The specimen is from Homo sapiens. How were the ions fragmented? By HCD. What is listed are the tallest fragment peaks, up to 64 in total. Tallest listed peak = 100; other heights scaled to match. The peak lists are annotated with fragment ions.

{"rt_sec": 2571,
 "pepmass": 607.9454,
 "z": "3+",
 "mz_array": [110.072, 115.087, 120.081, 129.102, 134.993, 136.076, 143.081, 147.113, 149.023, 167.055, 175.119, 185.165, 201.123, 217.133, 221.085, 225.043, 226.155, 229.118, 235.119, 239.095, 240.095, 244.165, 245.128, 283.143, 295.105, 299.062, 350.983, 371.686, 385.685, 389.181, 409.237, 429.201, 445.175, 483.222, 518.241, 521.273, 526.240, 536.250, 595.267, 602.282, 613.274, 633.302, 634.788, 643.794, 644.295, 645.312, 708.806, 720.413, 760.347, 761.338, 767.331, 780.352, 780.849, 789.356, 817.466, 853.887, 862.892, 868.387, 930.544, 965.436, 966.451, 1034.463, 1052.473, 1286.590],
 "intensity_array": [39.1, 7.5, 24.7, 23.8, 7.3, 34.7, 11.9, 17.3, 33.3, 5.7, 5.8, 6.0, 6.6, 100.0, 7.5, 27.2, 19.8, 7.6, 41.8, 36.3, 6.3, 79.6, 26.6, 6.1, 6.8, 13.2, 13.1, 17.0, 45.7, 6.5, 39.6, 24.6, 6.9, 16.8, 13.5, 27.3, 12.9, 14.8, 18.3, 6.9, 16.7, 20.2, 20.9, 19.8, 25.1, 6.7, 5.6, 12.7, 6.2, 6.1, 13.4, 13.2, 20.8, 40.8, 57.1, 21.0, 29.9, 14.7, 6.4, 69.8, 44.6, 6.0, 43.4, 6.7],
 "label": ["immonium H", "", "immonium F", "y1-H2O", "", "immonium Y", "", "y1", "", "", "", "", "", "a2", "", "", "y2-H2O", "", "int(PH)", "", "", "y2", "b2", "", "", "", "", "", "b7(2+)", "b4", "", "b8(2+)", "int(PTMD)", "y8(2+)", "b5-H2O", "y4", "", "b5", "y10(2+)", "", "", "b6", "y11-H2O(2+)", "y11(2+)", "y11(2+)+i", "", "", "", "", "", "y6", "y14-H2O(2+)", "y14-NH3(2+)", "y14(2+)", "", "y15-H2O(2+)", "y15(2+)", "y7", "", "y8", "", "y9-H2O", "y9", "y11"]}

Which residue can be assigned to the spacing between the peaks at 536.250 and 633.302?
Observed 97.052, residue mass 97.053, matched to proline (P).

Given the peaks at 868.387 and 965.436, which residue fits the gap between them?
The observed gap, 97.049, agrees with the residue mass of proline (P), 97.053.

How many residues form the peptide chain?
It has 16 residues.

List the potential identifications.
PFGSFPHSPTMDNYPK (confident)

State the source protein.
Early growth response protein 1 (EGR1, P18146), residues 19 to 34.

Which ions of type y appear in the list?
y1, y2, y4, y6, y7, y8, y9, y10, y11, y14 and y15.

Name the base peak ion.
Identity of m/z 217.133: a2 - the first 2 residues (PF), charge 1+, minus CO.